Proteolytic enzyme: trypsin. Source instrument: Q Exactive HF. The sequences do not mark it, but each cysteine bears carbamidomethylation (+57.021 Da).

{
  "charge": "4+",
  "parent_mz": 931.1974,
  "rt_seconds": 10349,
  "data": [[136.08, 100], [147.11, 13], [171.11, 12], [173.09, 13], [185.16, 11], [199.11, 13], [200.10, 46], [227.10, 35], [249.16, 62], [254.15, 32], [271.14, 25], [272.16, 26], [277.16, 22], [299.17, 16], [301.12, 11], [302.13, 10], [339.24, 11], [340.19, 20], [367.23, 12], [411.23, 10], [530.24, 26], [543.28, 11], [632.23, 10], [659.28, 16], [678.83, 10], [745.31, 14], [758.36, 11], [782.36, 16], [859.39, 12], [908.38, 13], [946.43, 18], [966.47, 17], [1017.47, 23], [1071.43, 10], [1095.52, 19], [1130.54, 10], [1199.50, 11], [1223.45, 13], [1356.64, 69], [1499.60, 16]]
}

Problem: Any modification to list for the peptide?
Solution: No.

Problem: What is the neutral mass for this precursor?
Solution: 3720.760 Da, found by subtracting 1.00728 from the m/z and multiplying the difference by 4.

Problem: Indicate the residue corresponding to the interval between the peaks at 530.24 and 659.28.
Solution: Spacing 129.04 -> glutamate (E), residue mass 129.04.

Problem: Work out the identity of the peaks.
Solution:
136.08	imm(Y)
147.11	y1
171.11	internal AV
199.11	internal PE-CO
200.10	internal QA
227.10	internal PE
249.16	a2
254.15	internal IGT-H2O
271.14	internal AQA
272.16	internal IGT
277.16	b2
299.17	internal QAV
301.12	internal AND
340.19	internal LPE
411.23	internal PELA
530.24	y4
543.28	y15^3
659.28	y5
678.83	y12^2
745.31	b6
758.36	y6
859.39	y7
908.38	b7
946.43	y8
1017.47	y9
1071.43	b8
1130.54	y10
1199.50	b9
1356.64	y12
1499.60	b12

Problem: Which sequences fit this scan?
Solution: YLSDEHYYQANDIAQAVIGTLPELASTVEHMDK (99%)
Probably mixed in: TAEAAVQSVIEDQATALEALDDEYLK, 3+, precursor 931.79. Ions: b2 173.09, b3 302.13, y6 782.36, y8 966.47, y9 1095.52